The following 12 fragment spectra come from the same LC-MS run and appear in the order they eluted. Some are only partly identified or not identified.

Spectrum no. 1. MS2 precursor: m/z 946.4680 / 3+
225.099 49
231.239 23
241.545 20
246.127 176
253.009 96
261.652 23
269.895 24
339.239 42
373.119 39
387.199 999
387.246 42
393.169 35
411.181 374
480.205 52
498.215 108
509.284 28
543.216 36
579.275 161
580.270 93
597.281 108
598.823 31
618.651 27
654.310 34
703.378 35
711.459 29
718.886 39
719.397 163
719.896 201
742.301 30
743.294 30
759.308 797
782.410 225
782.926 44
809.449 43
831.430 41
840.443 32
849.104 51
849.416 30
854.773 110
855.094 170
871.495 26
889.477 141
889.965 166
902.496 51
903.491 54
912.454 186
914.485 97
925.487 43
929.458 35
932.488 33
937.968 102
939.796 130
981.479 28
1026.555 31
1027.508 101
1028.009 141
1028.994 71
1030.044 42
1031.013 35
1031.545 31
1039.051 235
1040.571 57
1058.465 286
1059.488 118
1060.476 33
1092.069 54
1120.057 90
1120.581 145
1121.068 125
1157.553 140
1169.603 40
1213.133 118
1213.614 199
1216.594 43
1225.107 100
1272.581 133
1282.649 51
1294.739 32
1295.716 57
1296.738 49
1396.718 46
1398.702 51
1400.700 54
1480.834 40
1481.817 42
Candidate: C(+57.02)LHSVGKPLKEGEKDVLWPC(+57.02)DPDR picked at isotope +2 (90%)
Calculated mass: 2834.3844 Da
Intensity explained: 58%
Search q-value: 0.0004
Assignments: 387.199: y3, 759.308: y6, 1058.465: y8, 1157.553: y9, 579.275: y9^2+, 1272.581: y10, 1027.508: y17^2+, 1120.057: y19^2+, 1169.603: y20^2+, 1213.133: y21^2+, 411.181: b3, 498.215: b4, 597.281: b5, 654.310: b6, 782.410: b7, 889.477: b16^2+, 1039.051: b18^2+, 1225.107: b21^2+, 393.169: b3-H2O, 480.205: b4-H2O, 831.430: b15-NH3^2+, 1030.044: b18-H2O^2+, 1216.594: b21-NH3^2+, 246.127: a2, 939.796: p-H2O^3+, 225.099: HS internal, 339.239: KPL internal, 373.119: PC(+57.02)D internal, 1028.009: y17^2+ iso1

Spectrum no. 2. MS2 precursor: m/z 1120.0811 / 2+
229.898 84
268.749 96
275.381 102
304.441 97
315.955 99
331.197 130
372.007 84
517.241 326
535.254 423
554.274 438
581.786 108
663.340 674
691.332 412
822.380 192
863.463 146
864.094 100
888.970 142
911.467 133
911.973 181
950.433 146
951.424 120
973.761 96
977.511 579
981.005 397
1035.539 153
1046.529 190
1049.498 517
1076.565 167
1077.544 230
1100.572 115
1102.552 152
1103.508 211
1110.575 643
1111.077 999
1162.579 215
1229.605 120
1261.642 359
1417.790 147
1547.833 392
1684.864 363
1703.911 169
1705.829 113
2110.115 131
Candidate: APTFHHMQVLVNTVKQEMK picked at isotope +1 (99%)
Calculated mass: 2237.1449 Da
Intensity explained: 78%
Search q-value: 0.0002
Assignments: 535.254: y4, 663.340: y5, 863.463: y7, 977.511: y8, 1076.565: y9, 1547.833: y13, 1684.864: y14, 911.467: y15^2+, 1035.539: y17^2+, 554.274: b5, 691.332: b6, 822.380: b7, 950.433: b8, 1049.498: b9, 1162.579: b10, 581.786: b10^2+, 1261.642: b11, 1703.911: b15, 981.005: b17^2+, 1046.529: b18^2+, 517.241: y4-H2O, 1110.575: p-H2O^2+, 1111.077: p-NH3^2+, 911.973: y15^2+ iso1

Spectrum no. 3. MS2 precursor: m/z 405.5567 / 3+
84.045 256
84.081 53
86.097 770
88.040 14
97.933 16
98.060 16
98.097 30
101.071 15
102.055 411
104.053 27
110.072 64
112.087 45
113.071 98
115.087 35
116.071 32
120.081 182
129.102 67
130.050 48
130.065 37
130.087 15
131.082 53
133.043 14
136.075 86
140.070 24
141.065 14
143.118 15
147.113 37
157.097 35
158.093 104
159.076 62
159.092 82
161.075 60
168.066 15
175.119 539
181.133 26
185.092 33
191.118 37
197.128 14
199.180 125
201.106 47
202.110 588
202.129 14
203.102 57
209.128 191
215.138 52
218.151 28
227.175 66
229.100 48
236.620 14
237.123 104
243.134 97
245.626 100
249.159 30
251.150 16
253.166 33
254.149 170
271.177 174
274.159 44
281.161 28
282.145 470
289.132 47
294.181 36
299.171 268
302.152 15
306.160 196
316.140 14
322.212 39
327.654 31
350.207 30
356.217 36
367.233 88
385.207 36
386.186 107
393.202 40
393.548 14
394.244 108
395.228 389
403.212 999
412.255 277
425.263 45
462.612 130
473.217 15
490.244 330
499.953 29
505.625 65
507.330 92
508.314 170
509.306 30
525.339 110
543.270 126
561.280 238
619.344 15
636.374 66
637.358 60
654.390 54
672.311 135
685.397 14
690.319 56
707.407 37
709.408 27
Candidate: (+57.02)-QLIIEASPMR (60%); alternatively anything else (40%)
Assignments: 175.119: y1, 306.160: y2, 403.212: y3, 202.110: y3^2+, 490.244: y4, 245.626: y4^2+, 561.280: y5, 690.319: y6, 299.171: b2, 412.255: b3, 525.339: b4, 289.132: y2-NH3, 386.186: y3-NH3, 473.217: y4-NH3, 236.620: y4-H2O^2+, 543.270: y5-H2O, 672.311: y6-H2O, 393.202: y7-H2O^2+, 281.161: b2-H2O, 282.145: b2-NH3, 394.244: b3-H2O, 395.228: b3-NH3, 507.330: b4-H2O, 508.314: b4-NH3, 636.374: b5-H2O, 637.358: b5-NH3, 707.407: b6-H2O, 158.093: a1, 271.177: a2, 131.082: AS-CO internal, 141.065: AS-H2O internal, 157.097: SP-CO internal, 159.076: AS internal, 185.092: SP internal, 199.180: LI-CO internal, 201.106: PM-CO internal, 215.138: IE-CO internal, 227.175: LI internal, 229.100: PM internal, 243.134: IE internal, 356.217: IIE internal, 84.045: imm E-H2O, 86.097: imm L/I, 101.071: imm Q, 102.055: imm E, 104.053: imm M, 112.087: imm R-NH3

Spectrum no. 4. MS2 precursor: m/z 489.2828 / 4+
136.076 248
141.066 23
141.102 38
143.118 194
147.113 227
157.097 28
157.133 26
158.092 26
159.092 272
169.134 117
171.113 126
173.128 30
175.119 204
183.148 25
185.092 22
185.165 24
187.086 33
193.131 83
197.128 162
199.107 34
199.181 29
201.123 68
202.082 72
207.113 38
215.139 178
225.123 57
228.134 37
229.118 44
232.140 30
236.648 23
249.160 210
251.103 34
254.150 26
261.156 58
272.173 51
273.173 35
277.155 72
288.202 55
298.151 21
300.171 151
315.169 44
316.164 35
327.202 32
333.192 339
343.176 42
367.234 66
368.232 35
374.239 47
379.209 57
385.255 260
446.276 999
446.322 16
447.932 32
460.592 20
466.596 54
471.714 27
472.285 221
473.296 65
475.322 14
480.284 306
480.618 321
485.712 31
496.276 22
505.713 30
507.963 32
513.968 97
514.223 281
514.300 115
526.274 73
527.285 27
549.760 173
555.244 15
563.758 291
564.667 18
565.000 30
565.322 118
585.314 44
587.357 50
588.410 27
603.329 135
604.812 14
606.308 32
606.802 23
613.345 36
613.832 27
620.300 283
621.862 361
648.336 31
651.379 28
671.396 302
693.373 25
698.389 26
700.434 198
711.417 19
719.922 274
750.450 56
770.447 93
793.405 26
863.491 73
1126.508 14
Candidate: ELGITPVIIRGEELKER picked at isotope +2 (85%); alternatively anything else (15%)
Calculated mass: 1951.1102 Da
Intensity explained: 27%
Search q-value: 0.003
Assignments: 175.119: y1, 273.173: y4^2+, 565.322: y9^2+, 621.862: y10^2+, 671.396: y11^2+, 447.932: y11^3+, 719.922: y12^2+, 480.284: y12^3+, 770.447: y13^2+, 513.968: y13^3+, 158.092: y1-NH3, 613.345: y10-NH3^2+, 225.123: b2-H2O, 496.276: b5-H2O, 215.139: a2, 651.379: p^3+, 480.618: y12^3+ iso1, 514.300: y13^3+ iso1

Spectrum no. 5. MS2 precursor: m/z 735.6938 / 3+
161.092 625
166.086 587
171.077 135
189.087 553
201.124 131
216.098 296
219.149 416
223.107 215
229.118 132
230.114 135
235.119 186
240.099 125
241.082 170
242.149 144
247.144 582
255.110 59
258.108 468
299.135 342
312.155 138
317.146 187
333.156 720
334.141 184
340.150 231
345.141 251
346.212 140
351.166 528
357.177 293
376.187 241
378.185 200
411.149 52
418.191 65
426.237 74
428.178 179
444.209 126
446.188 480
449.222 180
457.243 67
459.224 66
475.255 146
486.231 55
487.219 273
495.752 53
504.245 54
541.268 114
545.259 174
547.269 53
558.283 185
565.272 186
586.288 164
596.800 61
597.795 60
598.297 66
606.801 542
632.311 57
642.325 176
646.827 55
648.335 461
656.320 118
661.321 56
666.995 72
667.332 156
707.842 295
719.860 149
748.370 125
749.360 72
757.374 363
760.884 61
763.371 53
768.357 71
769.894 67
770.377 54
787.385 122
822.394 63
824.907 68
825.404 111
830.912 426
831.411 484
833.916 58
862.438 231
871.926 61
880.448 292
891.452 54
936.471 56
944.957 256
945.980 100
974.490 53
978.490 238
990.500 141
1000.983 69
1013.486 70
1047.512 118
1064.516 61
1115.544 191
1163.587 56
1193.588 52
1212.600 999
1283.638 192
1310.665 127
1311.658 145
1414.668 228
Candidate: TSQEVFVMAPHSKDPSIQGF (99%)
Calculated mass: 2204.0572 Da
Intensity explained: 79%
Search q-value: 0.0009
Assignments: 166.086: y1, 223.107: y2, 351.166: y3, 648.335: y6, 763.371: y7, 891.452: y8, 978.490: y9, 1115.544: y10, 558.283: y10^2+, 1212.600: y11, 606.801: y11^2+, 1283.638: y12, 642.325: y12^2+, 1414.668: y13, 707.842: y13^2+, 757.374: y14^2+, 830.912: y15^2+, 880.448: y16^2+, 944.957: y17^2+, 189.087: b2, 317.146: b3, 446.188: b4, 545.259: b5, 333.156: y3-H2O, 334.141: y3-NH3, 597.795: y11-H2O^2+, 598.297: y11-NH3^2+, 748.370: y14-H2O^2+, 822.394: y15-NH3^2+, 871.926: y16-NH3^2+, 171.077: b2-H2O, 299.135: b3-H2O, 428.178: b4-H2O, 770.377: b14-H2O^2+, 161.092: a2, 418.191: a4, 201.124: SI internal, 216.098: SQ internal, 219.149: VF-CO internal, 229.118: EV internal, 230.114: QE-CO internal, 235.119: PH internal, 240.099: QE-H2O internal, 242.149: IQ internal, 247.144: VF internal, 258.108: QE internal, 345.141: SQE internal, 346.212: VFV internal, 357.177: QEV internal, 376.187: EVF internal, 378.185: FVM internal, 426.237: PSIQ internal, 444.209: SQEV internal, 449.222: FVMA internal, 475.255: EVFV internal, 504.245: QEVF internal, 565.272: PHSKD internal, 831.411: y15^2+ iso1

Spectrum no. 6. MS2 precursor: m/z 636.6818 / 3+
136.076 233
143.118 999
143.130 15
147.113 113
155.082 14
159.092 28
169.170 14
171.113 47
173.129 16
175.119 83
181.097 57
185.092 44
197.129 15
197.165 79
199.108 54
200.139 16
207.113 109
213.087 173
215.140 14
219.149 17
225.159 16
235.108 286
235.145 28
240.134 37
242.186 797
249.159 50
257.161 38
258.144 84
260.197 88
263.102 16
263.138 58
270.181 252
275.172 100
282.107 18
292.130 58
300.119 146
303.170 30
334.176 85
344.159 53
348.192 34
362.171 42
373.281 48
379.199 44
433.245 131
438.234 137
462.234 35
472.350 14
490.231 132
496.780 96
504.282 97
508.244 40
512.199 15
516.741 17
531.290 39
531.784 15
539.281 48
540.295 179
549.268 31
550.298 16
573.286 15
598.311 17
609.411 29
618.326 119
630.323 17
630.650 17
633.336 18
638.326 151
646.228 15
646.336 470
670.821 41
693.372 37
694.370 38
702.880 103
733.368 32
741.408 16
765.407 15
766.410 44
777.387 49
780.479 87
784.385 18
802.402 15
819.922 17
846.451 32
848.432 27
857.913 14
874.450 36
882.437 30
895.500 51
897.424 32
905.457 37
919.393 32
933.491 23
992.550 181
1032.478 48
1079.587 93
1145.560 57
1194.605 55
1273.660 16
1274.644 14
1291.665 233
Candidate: (+57.02)-IVYALPDSPDGNHVLLK (90%)
Calculated mass: 1907.0153 Da
Intensity explained: 69%
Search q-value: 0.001
Assignments: 147.113: y1, 260.197: y2, 373.281: y3, 472.350: y4, 609.411: y5, 780.479: y7, 895.500: y8, 992.550: y9, 496.780: y9^2+, 1079.587: y10, 540.295: y10^2+, 1194.605: y11, 1291.665: y12, 646.336: y12^2+, 702.880: y13^2+, 819.922: y15^2+, 171.113: b1, 270.181: b2, 433.245: b3, 504.282: b4, 531.290: y10-H2O^2+, 531.784: y10-NH3^2+, 1273.660: y12-H2O, 1274.644: y12-NH3, 694.370: y13-NH3^2+, 143.118: a1, 242.186: a2, 185.092: SP internal, 207.113: YA-CO internal, 213.087: PD internal, 235.108: YA internal, 235.145: VY-CO internal, 263.138: VY internal, 282.107: PDS-H2O internal, 300.119: PDS internal, 334.176: VYA internal, 348.192: YAL internal, 512.199: PDSPD internal, 136.076: imm Y

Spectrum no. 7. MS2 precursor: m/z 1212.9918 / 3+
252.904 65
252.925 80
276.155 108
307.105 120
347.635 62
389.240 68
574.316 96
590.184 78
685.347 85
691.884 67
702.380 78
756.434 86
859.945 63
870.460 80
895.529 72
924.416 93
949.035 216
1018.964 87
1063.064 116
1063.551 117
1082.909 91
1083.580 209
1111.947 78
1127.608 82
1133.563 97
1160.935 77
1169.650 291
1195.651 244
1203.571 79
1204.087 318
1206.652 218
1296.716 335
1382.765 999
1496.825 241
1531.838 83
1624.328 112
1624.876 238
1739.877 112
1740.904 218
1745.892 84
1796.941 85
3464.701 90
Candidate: ATGVTRPVIAC(+57.02)AVTVNEGSQLKPQIQTLQNAIEK picked at isotope +2 (60%); alternatively ATGVTRPVIAC(+57.02)AVTVNEGSQ(+0.98)LKPQIQTLQNAIEK picked at isotope +1 (25%); alternatively anything else (15%)
Deamidation and a 13C precursor both add about 1 Da.
Assignments, taking the likeliest candidate: 276.155: y2, 389.240: y3, 574.316: y5, 702.380: y6, 1382.765: y12, 691.884: y12^2+, 895.529: b9, 1296.716: b13, 1496.825: b15, 870.460: b17^2+, 1796.941: b18, 1063.064: b21^2+, 685.347: y6-NH3, 1206.652: p-NH3^3+

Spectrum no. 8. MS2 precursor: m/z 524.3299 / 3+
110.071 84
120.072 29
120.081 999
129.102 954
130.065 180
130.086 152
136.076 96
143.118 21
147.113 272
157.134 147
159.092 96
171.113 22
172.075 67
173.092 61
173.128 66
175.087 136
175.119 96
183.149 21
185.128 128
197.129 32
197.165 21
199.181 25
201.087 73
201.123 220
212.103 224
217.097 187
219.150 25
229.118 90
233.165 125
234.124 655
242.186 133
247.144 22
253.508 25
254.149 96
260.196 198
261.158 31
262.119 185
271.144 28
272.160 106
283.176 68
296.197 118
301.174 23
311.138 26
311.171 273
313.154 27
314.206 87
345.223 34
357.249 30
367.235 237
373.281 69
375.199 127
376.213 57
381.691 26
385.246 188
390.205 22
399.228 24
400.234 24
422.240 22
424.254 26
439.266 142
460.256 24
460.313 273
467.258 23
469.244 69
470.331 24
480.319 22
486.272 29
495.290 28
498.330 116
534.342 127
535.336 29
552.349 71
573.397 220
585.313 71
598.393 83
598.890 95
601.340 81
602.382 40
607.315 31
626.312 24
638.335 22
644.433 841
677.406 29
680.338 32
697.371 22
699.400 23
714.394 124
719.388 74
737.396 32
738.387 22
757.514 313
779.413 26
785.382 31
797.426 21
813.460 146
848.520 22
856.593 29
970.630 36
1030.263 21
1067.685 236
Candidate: NFLKPNVIAISLIK picked at isotope +1 (99%)
Calculated mass: 1568.9654 Da
Intensity explained: 72%
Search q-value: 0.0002
Assignments: 147.113: y1, 260.196: y2, 373.281: y3, 460.313: y4, 573.397: y5, 644.433: y6, 757.514: y7, 856.593: y8, 970.630: y9, 1067.685: y10, 534.342: y10^2+, 598.393: y11^2+, 262.119: b2, 375.199: b3, 714.394: b6, 813.460: b7, 129.102: y1-H2O, 130.086: y1-NH3, 242.186: y2-H2O, 314.206: y6-NH3^2+, 486.272: b4-NH3, 697.371: b6-NH3, 234.124: a2, 157.134: IA-CO internal, 173.128: IS-CO internal, 185.128: IA internal, 201.123: IS internal, 212.103: PN internal, 233.165: FL-CO internal, 254.149: AIS-H2O internal, 261.158: FL internal, 272.160: AIS internal, 311.171: PNV internal, 385.246: IAIS internal, 424.254: PNVI internal, 439.266: KPNV internal, 495.290: PNVIA internal, 120.081: imm F, 598.890: y11^2+ iso1

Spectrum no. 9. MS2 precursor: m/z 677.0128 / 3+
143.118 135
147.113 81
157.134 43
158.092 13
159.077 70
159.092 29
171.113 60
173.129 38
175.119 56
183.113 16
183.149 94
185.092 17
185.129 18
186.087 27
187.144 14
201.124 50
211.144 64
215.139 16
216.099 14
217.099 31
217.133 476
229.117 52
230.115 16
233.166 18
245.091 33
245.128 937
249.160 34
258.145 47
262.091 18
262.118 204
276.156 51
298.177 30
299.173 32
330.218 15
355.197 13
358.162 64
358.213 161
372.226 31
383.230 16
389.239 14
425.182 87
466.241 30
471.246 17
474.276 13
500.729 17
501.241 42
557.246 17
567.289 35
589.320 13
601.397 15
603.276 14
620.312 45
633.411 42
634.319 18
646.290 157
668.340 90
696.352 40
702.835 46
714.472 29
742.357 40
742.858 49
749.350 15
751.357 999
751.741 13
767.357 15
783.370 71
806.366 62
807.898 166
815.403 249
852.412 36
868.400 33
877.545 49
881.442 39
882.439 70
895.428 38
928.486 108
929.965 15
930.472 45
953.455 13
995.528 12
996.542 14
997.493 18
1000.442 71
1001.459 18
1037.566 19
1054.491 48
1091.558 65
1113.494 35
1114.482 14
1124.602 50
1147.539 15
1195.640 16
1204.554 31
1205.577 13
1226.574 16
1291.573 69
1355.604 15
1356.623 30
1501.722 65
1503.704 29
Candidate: AVPFIPISGFH(+57.02)GDNMLEK (90%)
Calculated mass: 2028.0139 Da
Intensity explained: 37%
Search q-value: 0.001
Assignments: 147.113: y1, 276.156: y2, 389.239: y3, 634.319: y5, 749.350: y6, 806.366: y7, 1000.442: y8, 500.729: y8^2+, 1204.554: y10, 1291.573: y11, 646.290: y11^2+, 702.835: y12^2+, 1501.722: y13, 751.357: y13^2+, 807.898: y14^2+, 881.442: y15^2+, 929.965: y16^2+, 620.312: y16^3+, 171.113: b2, 258.145: y2-H2O, 742.357: y13-H2O^2+, 742.858: y13-NH3^2+, 143.118: a2, 298.177: PIS internal, 355.197: PISG internal, 358.213: PFI internal

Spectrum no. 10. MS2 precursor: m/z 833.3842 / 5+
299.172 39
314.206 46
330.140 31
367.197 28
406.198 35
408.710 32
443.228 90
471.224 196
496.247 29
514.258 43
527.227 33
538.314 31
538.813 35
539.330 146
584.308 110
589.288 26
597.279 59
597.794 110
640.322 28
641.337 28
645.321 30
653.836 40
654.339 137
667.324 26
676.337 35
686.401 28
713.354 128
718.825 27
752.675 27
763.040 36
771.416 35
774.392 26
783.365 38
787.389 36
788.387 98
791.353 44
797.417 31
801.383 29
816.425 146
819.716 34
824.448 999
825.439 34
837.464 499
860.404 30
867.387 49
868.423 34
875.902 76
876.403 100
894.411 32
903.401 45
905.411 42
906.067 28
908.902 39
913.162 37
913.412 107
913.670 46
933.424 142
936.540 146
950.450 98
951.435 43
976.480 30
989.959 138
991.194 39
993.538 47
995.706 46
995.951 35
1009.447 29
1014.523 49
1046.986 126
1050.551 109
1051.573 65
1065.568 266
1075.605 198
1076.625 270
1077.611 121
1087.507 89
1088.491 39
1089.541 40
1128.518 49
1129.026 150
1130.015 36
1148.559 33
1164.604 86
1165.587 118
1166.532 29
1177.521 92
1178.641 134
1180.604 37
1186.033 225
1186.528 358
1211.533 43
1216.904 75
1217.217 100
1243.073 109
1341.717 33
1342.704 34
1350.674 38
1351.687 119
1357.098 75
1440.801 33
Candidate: IANTNPDFKDFSVDNIDYNIDGKEWYHYFLC(+57.02)GYK picked at isotope +1 (80%); alternatively IANTN(+0.98)PDFKDFSVDNIDYNIDGKEWYHYFLC(+57.02)GYK (5%); alternatively anything else (15%)
Deamidation and a 13C precursor both add about 1 Da.
Assignments, taking the likeliest candidate: 367.197: y3, 527.227: y4, 640.322: y5, 787.389: y6, 950.450: y7, 1087.507: y8, 718.825: y10^2+, 875.902: y13^2+, 933.424: y14^2+, 989.959: y15^2+, 1046.986: y16^2+, 1128.518: y17^2+, 752.675: y17^3+, 1186.033: y18^2+, 1357.098: y21^2+, 1216.904: y29^3+, 299.172: b3, 514.258: b5, 867.387: y13-NH3^2+, 1177.521: y18-NH3^2+, 496.247: b5-H2O, 788.387: y6 iso1, 876.403: y13^2+ iso1, 1129.026: y17^2+ iso1, 1186.528: y18^2+ iso1

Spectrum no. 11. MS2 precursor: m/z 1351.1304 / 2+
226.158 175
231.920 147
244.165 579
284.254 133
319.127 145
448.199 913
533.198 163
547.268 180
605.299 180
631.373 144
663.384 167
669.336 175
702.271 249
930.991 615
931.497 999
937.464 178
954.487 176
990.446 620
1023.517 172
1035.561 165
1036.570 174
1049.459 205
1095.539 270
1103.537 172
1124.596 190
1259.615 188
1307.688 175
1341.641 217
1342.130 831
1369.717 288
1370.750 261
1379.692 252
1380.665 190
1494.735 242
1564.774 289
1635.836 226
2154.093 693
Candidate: QNVFDDFQAAANYLISHEYTEPK picked at isotope +1 (45%); alternatively QN(+0.98)VFDDFQAAANYLISHEYTEPK (10%); alternatively anything else (45%)
Deamidation and a 13C precursor both add about 1 Da.
Assignments, taking the likeliest candidate: 244.165: y2, 990.446: y8, 1103.537: y9, 1379.692: y11, 1564.774: y13, 702.271: b6-NH3, 1341.641: p-H2O^2+, 1342.130: p-NH3^2+

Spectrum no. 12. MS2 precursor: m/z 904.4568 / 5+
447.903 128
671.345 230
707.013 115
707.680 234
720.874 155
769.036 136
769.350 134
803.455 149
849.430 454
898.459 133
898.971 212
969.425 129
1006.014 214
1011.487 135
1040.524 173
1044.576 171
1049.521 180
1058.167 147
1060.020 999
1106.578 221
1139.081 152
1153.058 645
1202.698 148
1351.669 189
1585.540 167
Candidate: RKNPGEAEFLQAVQEVVDSIWPYLQEHPEYFNANILDR picked at isotope +3 (90%)
Calculated mass: 4514.2295 Da
Intensity explained: 69%
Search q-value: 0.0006
Assignments: 1351.669: y11, 1011.487: y16^2+, 1060.020: y17^2+, 707.013: y17^3+, 1153.058: y18^2+, 769.036: y18^3+, 671.345: b12^2+, 447.903: b12^3+, 720.874: b13^2+, 849.430: b15^2+, 898.971: b16^2+, 1006.014: b18^2+, 1049.521: b19^2+, 1040.524: b19-H2O^2+

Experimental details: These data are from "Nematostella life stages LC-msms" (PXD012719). The sample comes from Nematostella vectensis. Proteins were subjected to digestion with trypsin. Recorded with HCD fragmentation (instrument: Q Exactive).